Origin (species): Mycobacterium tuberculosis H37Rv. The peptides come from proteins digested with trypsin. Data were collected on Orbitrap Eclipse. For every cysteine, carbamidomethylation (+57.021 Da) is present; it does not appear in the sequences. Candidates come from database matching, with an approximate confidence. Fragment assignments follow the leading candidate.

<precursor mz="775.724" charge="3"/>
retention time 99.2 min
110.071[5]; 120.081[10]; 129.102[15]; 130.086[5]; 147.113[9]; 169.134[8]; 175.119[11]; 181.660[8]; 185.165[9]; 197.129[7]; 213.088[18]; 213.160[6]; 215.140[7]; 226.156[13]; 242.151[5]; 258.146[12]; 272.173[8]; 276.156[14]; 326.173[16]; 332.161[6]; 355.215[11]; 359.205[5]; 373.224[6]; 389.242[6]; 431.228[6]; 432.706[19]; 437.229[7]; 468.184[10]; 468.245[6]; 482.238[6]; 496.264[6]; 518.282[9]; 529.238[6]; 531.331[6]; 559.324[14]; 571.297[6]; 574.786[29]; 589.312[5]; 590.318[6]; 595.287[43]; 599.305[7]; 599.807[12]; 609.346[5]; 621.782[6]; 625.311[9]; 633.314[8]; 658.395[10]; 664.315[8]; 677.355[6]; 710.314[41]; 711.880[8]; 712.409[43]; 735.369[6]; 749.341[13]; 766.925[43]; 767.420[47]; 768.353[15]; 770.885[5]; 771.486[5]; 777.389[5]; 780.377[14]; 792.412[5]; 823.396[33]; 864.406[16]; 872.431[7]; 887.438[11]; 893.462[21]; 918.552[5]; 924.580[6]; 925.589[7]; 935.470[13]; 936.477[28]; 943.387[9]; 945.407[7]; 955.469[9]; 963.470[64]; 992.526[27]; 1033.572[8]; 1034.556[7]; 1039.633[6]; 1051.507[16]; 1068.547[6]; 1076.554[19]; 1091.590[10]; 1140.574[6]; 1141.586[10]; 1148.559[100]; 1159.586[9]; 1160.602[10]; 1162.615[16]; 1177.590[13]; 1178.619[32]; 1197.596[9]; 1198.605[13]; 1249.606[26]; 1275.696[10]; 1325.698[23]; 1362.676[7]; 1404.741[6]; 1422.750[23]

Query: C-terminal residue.
The residue is arginine (R).

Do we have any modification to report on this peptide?
No, none to report.

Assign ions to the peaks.
175.119  y1 +R
710.314  y6
823.396  y7 +L
936.477  y8 +L
1051.507  y9 +D
1148.559  y10 +P
574.786  y10^2
1249.606  y11 +T
625.311  y11^2
1362.676  y12 +I
437.229  b3 +WLH
864.406  b8
432.706  b8^2
963.470  b9 +V
482.238  b9^2
1076.554  b10 +I
1177.590  b11 +T
589.312  b11^2
749.341  b7-H2O
1159.586  b11-H2O
272.173  a2
935.470  a9
326.173  internal-PDL
110.071  imm(H)

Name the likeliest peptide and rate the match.
WLHGTGDPVITPDLLDGYAER, near certain
Likely also present: KPFSVVLFDEIEK, charge 2, m/z 775.93; its peaks: y1 147.113, b2 226.156, y2 276.156, b3 373.224, y3 389.242, y4 518.282, b5 559.324, y5 633.314, b6 658.395, y6 780.377, y7 893.462, b8 918.552, y8 992.526, b9 1033.572, b10 1162.615, b11 1275.696, y11 1325.698, b12 1404.741, y12 1422.750